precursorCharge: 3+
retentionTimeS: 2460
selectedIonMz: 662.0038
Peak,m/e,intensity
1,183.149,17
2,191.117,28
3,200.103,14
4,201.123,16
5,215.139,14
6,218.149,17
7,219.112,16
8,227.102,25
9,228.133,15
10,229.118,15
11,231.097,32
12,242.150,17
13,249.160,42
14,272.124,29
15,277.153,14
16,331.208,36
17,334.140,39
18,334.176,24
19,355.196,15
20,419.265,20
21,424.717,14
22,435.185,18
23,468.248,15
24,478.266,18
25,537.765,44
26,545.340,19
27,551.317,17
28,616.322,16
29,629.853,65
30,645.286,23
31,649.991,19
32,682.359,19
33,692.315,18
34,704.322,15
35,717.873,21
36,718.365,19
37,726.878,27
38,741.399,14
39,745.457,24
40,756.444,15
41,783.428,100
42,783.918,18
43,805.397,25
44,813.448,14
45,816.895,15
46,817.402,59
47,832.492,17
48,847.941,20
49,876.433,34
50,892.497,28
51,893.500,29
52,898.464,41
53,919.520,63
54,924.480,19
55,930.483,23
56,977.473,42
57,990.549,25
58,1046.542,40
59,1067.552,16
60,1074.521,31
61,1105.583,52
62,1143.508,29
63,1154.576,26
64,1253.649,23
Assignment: STTEIQAVSHIIEEN(deam)GVR, 98%
Mods: deamidation on N15 | Molecular formula: C83H138N24O32 | Precursor mass error: -0.7 ppm | Share of listed intensity explained: 27% | Bonds covered: 11 of 17 | Observed mass: 1982.990 Da | Residues the ladder does not order: S1-T2, Q6-A7, E13-N15, G16-R18
Interpreted peaks: b(3)-H2O 272.124; y(3) 331.208; y(6) 704.322; y(13)-H2O²⁺ 717.873; y(13)-NH3²⁺ 718.365; y(13)²⁺ 726.878; y(14)²⁺ 783.428; y(7) 817.402; y(15)²⁺ 847.941; y(16)²⁺ 898.464; y(8) 930.483; y(9) 1067.552; y(10) 1154.576; y(11) 1253.649

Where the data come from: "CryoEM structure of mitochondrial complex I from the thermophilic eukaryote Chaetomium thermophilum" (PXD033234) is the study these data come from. The sample material stems from Thermochaetoides thermophila. Sample conditions: material: purified mitochondrial complex I. The proteins had been digested by trypsin. Recorded with HCD fragmentation (instrument: Orbitrap Fusion Lumos).